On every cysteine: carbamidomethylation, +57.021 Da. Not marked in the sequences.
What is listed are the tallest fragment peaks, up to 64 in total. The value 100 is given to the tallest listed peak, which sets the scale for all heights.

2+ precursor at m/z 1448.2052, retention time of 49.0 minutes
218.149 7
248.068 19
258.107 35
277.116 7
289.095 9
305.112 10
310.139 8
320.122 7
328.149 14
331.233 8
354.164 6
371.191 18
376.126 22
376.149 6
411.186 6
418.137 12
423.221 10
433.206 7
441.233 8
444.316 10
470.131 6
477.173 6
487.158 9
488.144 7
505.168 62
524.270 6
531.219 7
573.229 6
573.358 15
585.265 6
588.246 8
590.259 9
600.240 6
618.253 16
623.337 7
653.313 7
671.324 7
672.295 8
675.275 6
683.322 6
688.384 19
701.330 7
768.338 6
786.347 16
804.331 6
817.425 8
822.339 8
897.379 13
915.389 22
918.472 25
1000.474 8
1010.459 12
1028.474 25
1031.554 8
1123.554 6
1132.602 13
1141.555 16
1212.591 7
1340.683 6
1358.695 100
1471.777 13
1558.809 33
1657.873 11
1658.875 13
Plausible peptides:
- SCQEIGFDSTLVSLPETITEDELLAK	0.99
Chemical formula: C125H203N29O47S
Monoisotopic mass: 2894.4107 Da
Matched intensity: 71%
Backbone bonds with an ion: 19 of 25
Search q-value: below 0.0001
From protein: Bifunctional protein FolD (folD, A5FNE3)
Protein positions: 55-80
Explained peaks: y12 1358.695, b4 505.168, internal QE 258.107, y14 1558.809, y8 918.472, b3 376.126, b2 248.068, y6 688.384, internal QEI 371.191, b5 618.253, y5 573.358, internal PET 328.149, y10 1132.602, y13 1471.777, y15 M+1 1658.875, internal CQE 418.137, y15 1657.873, y4 444.316, b4-H2O 487.158, internal CQ 289.095, a5 590.259, y9 1031.554, internal LPET 441.233, b7 822.339, y3 331.233, y7 817.425, internal PET-H2O 310.139, internal CQEI 531.219, y2 218.149, internal IGFD 433.206, internal PETITE 671.324, internal GFD 320.122, b4-NH3 488.144, y12-H2O 1340.683, b6 675.275, b5-H2O 600.240, a4 477.173, b7-H2O 804.331

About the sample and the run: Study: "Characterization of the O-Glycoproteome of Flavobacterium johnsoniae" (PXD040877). Species of origin: Flavobacterium johnsoniae UW101. Proteins were cut into peptides with trypsin. Measured on Orbitrap Fusion Lumos.